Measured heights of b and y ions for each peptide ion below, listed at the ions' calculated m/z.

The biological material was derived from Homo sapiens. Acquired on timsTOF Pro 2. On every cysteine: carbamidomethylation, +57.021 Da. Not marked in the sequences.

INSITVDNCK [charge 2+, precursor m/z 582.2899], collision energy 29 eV
315.166   93% <b3>
421.186   53% <y3>
428.250   77% <b4>
536.213   97% <y4>
635.282   62% <y5>
736.329   100% <y6>
743.393   33% <b7>
849.413   51% <y7>
936.445   87% <y8>
1017.467   60% <b9>
1050.488   62% <y9>

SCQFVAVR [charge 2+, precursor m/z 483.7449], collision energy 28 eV
248.070   37% <b2>
274.187   32% <y2>
345.224   33% <y3>
376.129   44% <b3>
444.293   41% <y4>
523.197   30% <b4>
591.361   100% <y5>
622.265   33% <b5>
719.420   89% <y6>
879.451   40% <y7>

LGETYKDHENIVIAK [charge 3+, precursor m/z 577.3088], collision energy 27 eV
472.727   15% <b8(2+)>
543.386   29% <y5>
583.830   13% <y10(2+)>
594.270   23% <b10(2+)>
650.812   36% <b11(2+)>
665.362   53% <y11(2+)>
700.346   34% <b12(2+)>
715.886   100% <y12(2+)>
756.888   28% <b13(2+)>
780.407   44% <y13(2+)>
808.918   80% <y14(2+)>

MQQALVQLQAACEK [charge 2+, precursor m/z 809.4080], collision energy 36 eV
260.106   33% <b2>
436.186   41% <y3>
459.202   56% <b4>
572.286   100% <b5>
578.260   33% <y5>
671.354   38% <b6>
706.319   19% <y6>
947.461   26% <y8>
1040.556   56% <b9>
1046.530   39% <y9>
1159.614   35% <y10>
1230.651   31% <y11>
1358.710   45% <y12>

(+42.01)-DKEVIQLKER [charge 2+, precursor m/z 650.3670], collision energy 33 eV
286.140   59% <b2>
415.182   100% <b3>
514.251   88% <b4>
627.335   49% <b5>
673.399   31% <y5>
786.483   73% <y6>
885.552   42% <y7>
996.572   49% <b8>
1014.594   39% <y8>

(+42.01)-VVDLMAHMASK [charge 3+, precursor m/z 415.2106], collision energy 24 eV
287.144   100% <y5(2+)>
436.222   38% <y4>
551.773   50% <y10(2+)>
573.281   51% <y5>
644.318   44% <y6>
775.359   34% <y7>
888.443   48% <y8>
1003.470   43% <y9>

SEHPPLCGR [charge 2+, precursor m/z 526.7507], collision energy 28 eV
217.082   49% <b2>
354.141   100% <b3>
451.194   33% <b4>
602.308   29% <y5>
699.361   95% <y6>
836.420   21% <y7>

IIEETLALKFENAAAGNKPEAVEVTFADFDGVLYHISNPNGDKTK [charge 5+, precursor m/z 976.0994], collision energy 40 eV
537.283   25% <y10(2+)>
586.308   44% <b5>
644.363   60% <b11(2+)>
736.903   50% <b13(2+)>
772.422   51% <b14(2+)>
807.940   51% <b15(2+)>
883.513   64% <b8>
952.979   67% <y17(2+)>
1046.011   100% <y19(2+)>
1070.568   42% <b20(2+)>
1073.559   37% <y10>
1119.545   54% <y20(2+)>
1155.621   98% <b22(2+)>
1170.069   55% <y21(2+)>
1219.603   22% <y22(2+)>
1220.142   47% <b23(2+)>
1269.676   65% <b24(2+)>
1284.124   35% <y23(2+)>
1320.200   45% <b25(2+)>

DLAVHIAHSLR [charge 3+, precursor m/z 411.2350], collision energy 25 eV
229.118   40% <b2>
300.155   53% <b3>
375.235   53% <y3>
399.224   68% <b4>
417.241   91% <y7(2+)>
512.294   85% <y4>
583.331   18% <y5>
696.415   100% <y6>
720.404   54% <b7>
833.474   31% <y7>

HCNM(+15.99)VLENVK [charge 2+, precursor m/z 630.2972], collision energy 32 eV
246.181   7% <y2>
298.097   57% <b2>
360.224   49% <y3>
412.140   86% <b3>
489.267   84% <y4>
559.175   100% <b4>
602.351   73% <y5>
658.244   69% <b5>
701.419   33% <y6>
771.328   72% <b6>
848.455   57% <y7>
900.370   31% <b7>
962.498   35% <y8>
1014.413   55% <b8>
1113.482   45% <b9>
1122.528   69% <y9>